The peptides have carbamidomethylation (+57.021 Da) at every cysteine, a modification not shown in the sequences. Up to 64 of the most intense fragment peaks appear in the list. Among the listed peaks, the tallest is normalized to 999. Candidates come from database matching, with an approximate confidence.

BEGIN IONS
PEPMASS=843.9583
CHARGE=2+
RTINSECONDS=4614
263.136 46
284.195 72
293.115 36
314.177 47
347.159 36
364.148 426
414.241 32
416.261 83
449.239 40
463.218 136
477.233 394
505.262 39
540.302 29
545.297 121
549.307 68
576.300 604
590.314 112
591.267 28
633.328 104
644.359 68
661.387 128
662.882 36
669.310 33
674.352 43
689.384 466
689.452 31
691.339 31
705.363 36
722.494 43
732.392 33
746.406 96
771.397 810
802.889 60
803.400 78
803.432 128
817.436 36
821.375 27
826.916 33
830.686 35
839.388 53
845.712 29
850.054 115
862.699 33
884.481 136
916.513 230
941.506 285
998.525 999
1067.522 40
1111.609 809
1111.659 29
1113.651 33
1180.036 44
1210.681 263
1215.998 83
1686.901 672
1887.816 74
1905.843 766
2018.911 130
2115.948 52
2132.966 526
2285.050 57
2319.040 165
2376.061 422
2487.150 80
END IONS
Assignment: YEALVLGGLPEEGLAR [99%]
Chemical formula: C76H123N19O24; Error: +1.9 ppm; Share of listed intensity explained: 63%; Bonds covered: 11 of 15; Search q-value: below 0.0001
Explained peaks: 284.195 int(ALV); 293.115 b2; 364.148 b3; 416.261 y4; 449.239 a4; 477.233 b4; 545.297 y5; 576.300 b5; 661.387 a6; 674.352 y6; 689.384 b6; 746.406 b7; 771.397 y7; 803.432 b8; 884.481 y8; 916.513 b9; 941.506 y9; 998.525 y10; 1111.609 y11; 1210.681 y12; 1686.901 precursor

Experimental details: Digestion protease: trypsin. The peptides were measured on timsTOF Pro.